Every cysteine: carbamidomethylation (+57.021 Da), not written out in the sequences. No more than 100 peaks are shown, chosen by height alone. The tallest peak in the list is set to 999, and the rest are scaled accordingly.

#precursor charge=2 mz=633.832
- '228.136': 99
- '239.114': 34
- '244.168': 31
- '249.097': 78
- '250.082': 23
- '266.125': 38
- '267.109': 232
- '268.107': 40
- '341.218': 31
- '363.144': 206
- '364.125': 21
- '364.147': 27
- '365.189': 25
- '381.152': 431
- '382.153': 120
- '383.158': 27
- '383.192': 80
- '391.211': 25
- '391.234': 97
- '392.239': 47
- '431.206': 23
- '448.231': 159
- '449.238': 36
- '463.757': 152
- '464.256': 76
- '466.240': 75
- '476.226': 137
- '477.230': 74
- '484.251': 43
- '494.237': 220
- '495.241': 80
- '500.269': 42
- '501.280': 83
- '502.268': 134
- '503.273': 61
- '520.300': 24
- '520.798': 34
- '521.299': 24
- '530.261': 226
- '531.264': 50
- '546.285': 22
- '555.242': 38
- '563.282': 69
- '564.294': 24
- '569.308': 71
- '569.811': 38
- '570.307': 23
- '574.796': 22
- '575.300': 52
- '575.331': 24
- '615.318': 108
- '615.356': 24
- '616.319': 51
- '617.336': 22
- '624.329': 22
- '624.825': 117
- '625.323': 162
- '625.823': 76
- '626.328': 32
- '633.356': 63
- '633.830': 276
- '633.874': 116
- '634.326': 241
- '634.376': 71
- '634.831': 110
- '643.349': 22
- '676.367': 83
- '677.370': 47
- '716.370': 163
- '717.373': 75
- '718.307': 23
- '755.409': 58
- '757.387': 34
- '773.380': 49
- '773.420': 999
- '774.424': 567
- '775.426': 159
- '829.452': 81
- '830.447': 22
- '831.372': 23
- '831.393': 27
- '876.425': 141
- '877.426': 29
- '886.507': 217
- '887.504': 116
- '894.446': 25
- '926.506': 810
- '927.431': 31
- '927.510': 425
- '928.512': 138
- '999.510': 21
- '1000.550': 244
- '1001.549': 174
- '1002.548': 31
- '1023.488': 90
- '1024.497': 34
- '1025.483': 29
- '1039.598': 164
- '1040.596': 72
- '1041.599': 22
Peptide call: EHNIPLGDFPK
ID confidence: confident, 99%
Mods: none | Molecular formula: C58H87N15O17 | Cleavages seen: 8 of 10 | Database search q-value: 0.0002 | Neutral mass: 1265.649 Da | Stretches of unproven order: G7-D8, P10-K11
Peak labels:
ion	m/z
y7	773.420
y7 M+1	774.424
b3	381.152
p++	633.830
y9	1000.550
p++ M+1	634.326
b2	267.109
internal PLGDF	530.261
b4	494.237
y8	886.507
b3-H2O	363.144
y9 M+1	1001.549
p-NH3++	625.323
y7 M+2	775.426
b8	876.425
b4-H2O	476.226
b3 M+1	382.153
p-H2O++	624.825
y8 M+1	887.504
p++ M+2	634.831
internal NI	228.136
y3	391.234
b9	1023.488
y6	676.367
internal PLGD	383.192
b4 M+1	495.241
b2-H2O	249.097
p-NH3++ M+1	625.823
a4	466.240
b4-H2O M+1	477.230
y10++	569.308
y5	563.282
y7-H2O	755.409
internal PLGDF M+1	531.264
y3 M+1	392.239
y6 M+1	677.370
y10++ M+1	569.811
b9 M+1	1024.497
a2	239.114
p-NH3++ M+2	626.328
y9 M+2	1002.548
y2	244.168
b8 M+1	877.426
b3-H2O M+1	364.147
b3 M+2	383.158
y10++ M+2	570.307
b3-NH3	364.125

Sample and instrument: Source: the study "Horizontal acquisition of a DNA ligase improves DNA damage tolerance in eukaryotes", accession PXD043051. Species: Adineta vaga. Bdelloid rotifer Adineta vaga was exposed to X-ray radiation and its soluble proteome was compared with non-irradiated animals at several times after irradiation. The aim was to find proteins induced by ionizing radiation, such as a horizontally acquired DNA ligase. Digestion: trypsin. The mass spectrometer was timsTOF Pro.